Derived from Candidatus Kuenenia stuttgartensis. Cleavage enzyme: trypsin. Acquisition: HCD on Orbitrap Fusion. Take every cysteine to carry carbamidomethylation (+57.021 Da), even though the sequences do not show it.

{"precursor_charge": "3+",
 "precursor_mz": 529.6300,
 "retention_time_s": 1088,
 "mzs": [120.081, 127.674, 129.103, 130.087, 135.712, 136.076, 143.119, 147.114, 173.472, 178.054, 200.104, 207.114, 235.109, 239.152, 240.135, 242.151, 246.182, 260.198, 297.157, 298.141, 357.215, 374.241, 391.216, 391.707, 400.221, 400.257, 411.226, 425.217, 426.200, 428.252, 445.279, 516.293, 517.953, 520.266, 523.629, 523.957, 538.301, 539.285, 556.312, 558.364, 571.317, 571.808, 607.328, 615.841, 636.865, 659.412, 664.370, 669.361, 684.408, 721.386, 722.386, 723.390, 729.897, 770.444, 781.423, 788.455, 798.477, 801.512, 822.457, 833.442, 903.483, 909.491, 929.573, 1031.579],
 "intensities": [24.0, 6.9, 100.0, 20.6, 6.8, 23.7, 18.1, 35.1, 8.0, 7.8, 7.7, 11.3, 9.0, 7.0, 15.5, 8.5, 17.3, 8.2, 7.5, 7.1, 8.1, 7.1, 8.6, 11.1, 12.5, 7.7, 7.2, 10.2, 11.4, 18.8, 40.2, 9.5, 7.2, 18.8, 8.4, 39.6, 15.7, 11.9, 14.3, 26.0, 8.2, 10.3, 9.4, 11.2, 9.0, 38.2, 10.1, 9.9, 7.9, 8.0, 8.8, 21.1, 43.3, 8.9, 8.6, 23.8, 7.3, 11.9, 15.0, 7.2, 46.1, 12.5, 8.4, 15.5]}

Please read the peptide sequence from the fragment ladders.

The precursor m/z of 529.6300 at charge 3+ translates to a neutral mass of 1585.868 Da.

y ions read from the C-terminal end; the starting point is water plus a proton (19.018):
y1 147.114: +128.096 = K
y2 246.182: +99.068 = V
y3 374.241: +128.059 = Q
y4 445.279: +71.038 = A
y5 558.364: +113.085 = L/I
y6 659.412: +101.048 = T
y7 788.455: +129.043 = E
y8 903.483: +115.028 = D
y9 1031.579: +128.096 = K
Spacing between the final y ion and MH+: 555.30 = an unresolved gap

Reading the b ions from the N-terminus, with a proton (1.007) as the start:
b? 428.252: +427.245 = an unresolved gap
b? 556.312: +128.060 = Q
b? 684.408: +128.096 = K

Partial sequence: (427.245 Da)QKDETLAQVK. Each L may be isoleucine.

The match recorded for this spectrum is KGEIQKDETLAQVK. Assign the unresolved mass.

427.245 = KGEI (calculated 427.243)
Calculated mass 1585.868 Da; observed 1585.868 Da.

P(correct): 0.99
Peaks accounted for: y1-H2O (129.103); y1-NH3 (130.087); y1 (147.114); AQ internal (200.104); IQ internal (242.151); y2 (246.182); b3-H2O (297.157); b3-NH3 (298.141); y3-NH3 (357.215); y3 (374.241); b7-H2O++ (391.216); b7-NH3++ (391.707); b7++ (400.221); a4 (400.257); b4-NH3 (411.226); b4 (428.252); y4 (445.279); y9++ (516.293); prec-H2O+++ (523.629); prec-NH3+++ (523.957); b5-H2O (538.301); b5-NH3 (539.285); b5 (556.312); y5 (558.364); y10-H2O++ (571.317); b10++ (571.808); b11++ (607.328); y11++ (636.865); y6 (659.412); b6 (684.408); y13-NH3++ (721.386); y13++ (729.897); y7-H2O (770.444); b7-H2O (781.423); y7 (788.455); y8 (903.483); y9 (1031.579)